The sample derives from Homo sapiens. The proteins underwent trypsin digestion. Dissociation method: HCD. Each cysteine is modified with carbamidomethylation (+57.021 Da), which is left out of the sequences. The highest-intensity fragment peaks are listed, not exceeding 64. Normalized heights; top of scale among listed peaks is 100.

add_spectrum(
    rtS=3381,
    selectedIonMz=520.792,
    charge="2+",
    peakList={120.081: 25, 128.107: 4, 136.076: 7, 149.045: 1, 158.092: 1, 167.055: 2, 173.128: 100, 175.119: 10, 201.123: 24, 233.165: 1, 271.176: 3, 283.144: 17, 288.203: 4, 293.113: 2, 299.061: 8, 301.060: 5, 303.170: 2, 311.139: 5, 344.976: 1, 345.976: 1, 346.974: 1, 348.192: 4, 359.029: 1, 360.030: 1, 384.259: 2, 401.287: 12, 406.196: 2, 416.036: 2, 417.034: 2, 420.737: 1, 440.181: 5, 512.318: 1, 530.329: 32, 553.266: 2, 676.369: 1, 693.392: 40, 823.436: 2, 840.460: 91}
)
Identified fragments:
mz,ion
175.12,y_1
288.20,y_2
401.29,y_3
530.33,y_4
693.39,y_5
840.46,y_6
420.74,y_6++
201.12,b_2
348.19,b_3
158.09,y_1-NH3
271.18,y_2-NH3
384.26,y_3-NH3
512.32,y_4-H2O
676.37,y_5-NH3
823.44,y_6-NH3
173.13,a_2
283.14,FY-CO internal
293.11,YQ(+0.98) internal
311.14,FY internal
406.20,YQ(+0.98)L internal
440.18,FYQ(+0.98) internal
553.27,IFYQ(+0.98) internal
120.08,Imm-F
136.08,Imm-Y
Rank 1: SIFYQ(+0.98)LLR, 0.99
PTMs: deamidation on Q5
Matched intensity: 92%
Backbone bonds with an ion: 6 of 7
Observed mass: 1039.569 Da